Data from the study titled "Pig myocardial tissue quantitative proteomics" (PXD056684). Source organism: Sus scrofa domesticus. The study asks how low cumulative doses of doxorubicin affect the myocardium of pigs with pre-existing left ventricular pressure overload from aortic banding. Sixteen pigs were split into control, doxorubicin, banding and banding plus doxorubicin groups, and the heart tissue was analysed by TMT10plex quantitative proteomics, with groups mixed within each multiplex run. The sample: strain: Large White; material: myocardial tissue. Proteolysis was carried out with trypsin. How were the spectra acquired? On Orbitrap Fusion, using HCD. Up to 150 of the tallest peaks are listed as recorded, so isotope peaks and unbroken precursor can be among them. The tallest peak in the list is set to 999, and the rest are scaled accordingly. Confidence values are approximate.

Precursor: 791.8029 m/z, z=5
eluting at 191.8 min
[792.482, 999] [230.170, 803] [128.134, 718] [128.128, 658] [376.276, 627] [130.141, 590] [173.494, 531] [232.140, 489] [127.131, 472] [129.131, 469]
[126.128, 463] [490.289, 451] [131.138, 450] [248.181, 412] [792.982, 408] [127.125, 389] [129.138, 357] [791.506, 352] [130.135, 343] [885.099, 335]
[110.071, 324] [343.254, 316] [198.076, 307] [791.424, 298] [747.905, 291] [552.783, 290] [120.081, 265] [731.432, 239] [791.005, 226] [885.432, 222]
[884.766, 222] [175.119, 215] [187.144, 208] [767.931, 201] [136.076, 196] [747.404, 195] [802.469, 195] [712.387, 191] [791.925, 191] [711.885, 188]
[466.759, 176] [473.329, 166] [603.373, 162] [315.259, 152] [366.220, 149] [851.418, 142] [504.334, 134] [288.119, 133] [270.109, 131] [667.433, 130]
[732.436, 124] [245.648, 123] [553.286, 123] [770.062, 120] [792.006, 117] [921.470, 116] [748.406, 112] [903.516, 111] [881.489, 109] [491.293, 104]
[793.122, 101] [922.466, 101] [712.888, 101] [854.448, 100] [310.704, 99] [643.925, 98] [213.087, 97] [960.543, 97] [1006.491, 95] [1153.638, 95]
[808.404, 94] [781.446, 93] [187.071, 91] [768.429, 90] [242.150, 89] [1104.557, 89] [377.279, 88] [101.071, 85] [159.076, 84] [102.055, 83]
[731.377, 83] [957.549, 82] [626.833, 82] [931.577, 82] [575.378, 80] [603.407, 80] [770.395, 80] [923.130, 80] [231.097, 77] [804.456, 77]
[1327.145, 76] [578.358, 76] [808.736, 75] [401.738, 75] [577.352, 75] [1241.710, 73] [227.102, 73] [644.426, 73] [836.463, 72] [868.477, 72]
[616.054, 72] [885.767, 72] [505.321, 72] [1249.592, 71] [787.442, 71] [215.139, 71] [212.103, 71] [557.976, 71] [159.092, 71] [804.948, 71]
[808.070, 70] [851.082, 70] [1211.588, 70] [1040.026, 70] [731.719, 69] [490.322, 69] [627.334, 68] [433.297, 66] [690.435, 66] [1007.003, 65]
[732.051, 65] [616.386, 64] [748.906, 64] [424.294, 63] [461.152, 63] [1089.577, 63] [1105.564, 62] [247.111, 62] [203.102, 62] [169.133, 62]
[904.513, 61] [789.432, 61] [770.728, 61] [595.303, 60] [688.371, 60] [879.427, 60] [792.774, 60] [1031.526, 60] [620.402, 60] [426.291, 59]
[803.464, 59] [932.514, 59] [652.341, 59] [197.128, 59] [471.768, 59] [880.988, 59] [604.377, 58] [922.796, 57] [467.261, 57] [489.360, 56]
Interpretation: (tmt)-IM(ox)LQATGETITEDDIEELMK(tmt)DGDK(tmt)NNDGR (99%)
Modified residues: a TMT 6/10/11-plex tag on the N-terminus, oxidation on M2, a TMT 6/10/11-plex tag on K20 and a TMT 6/10/11-plex tag on K24 | Calculated mass: 3953.9807 Da | Precursor mass error: -0.6 ppm | Intensity explained: 48% | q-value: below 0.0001 | Protein's organism: Sus scrofa | Measured neutral mass: 3953.978 Da | Order not shown by the fragments: T9-I10, E16-L18, M19-D21, G22-D23, K24-D27
Fragment matches: Imm-Q 101.071 | Imm-E 102.055 | reporter ion 126.128 | reporter ion 127.125 | reporter ion 127.131 | reporter ion 128.128 | reporter ion 128.134 | reporter ion 129.131 | reporter ion 129.138 | reporter ion 130.135 | reporter ion 130.141 | reporter ion 131.138 | y1 175.119 | intact tag 230.170 | y2 232.140 | int. TGE-18 270.109 | int. TGE 288.119 | a1 315.259 | b1 343.254 | b2-64 426.291 | int. TEDD 461.152 | y6^2 466.759 | y6^2 13C 467.261 | b2 490.289 | b2 13C 491.293 | y8^2 552.783 | y8^2 13C 553.286 | a3 575.378 | b3 603.373 | b3 13C 604.377 | b4-64 667.433 | y15^3 731.377 | b4 731.432 | b4 13C 732.436 | b5 802.469 | y17^3 808.070 | y17^3 13C 808.404 | y17^3 13C2 808.736 | y18^3 851.082 | y18^3 13C 851.418 | y11^2 854.448 | y19^3 884.766 | y19^3 13C 885.099 | y19^3 13C2 885.432 | y19^3 13C3 885.767 | b6 903.516 | b6 13C 904.513 | y6 932.514 | b7 960.543 | y14-17^2 1031.526 | y14^2 1040.026 | b8 1089.577 | y8 1104.557 | y8 13C 1105.564